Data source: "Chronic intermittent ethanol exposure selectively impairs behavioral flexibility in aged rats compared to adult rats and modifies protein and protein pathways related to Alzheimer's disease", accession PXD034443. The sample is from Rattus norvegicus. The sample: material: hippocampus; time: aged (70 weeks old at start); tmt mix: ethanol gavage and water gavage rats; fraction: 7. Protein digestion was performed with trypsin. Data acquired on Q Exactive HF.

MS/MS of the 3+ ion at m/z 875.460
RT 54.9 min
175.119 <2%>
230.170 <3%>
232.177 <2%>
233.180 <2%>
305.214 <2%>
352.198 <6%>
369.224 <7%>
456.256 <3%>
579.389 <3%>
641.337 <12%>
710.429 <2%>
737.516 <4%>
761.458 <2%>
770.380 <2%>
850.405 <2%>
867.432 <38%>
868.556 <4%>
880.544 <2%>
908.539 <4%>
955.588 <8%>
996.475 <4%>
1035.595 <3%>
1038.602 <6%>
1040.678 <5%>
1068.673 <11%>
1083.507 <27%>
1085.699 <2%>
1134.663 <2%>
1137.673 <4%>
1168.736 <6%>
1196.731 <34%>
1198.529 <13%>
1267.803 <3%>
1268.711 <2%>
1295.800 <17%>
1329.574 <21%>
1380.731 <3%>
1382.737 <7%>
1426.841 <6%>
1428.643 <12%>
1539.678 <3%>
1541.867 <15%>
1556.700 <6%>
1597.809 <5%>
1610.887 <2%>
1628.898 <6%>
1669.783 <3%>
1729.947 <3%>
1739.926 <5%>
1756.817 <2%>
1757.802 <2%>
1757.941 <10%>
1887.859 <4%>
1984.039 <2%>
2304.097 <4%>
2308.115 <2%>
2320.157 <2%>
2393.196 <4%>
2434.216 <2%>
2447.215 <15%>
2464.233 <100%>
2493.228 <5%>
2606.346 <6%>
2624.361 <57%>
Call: [TMTpro]-K[TMTpro]MSLQVMDSEPEGQSPPR (confident)
Mods: a TMTpro tag on the N-terminus and a TMTpro tag on K1 | Molecular formula: C99[13C]14H188N26[15N]4O36S2 | Calculated monoisotopic mass: 2623.3595 Da | Share of listed intensity explained: 65% | Cleavages seen: 15 of 17 | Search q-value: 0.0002 | Neutral mass: 2623.358 Da | Residues whose order the peaks leave open: G13-Q14
Peaks accounted for: precursor at 2624.36, y8 at 867.43, b5 at 1196.73, y10 at 1083.51, y12 at 1329.57, b6 at 1295.80, b8 at 1541.87, y11 at 1198.53, y13 at 1428.64, y6 at 641.34, b4 at 1068.67, b10 at 1757.94, b3 at 955.59, y3 at 369.22, a5 at 1168.74, y3-NH3 at 352.20, b7 at 1426.84, y14 at 1556.70, b9 at 1628.90, a4 at 1040.68, b10-H2O at 1739.93, y17 at 1887.86, b1 at 737.52, y9 at 996.48, b2 at 868.56, a6 at 1267.80, y15 at 1669.78, y14-NH3 at 1539.68, y4 at 456.26, a10 at 1729.95, b9-H2O at 1610.89, y7 at 770.38, intact tag at 305.21, y8-NH3 at 850.41, y1 at 175.12, y16 at 1756.82, b12 at 1984.04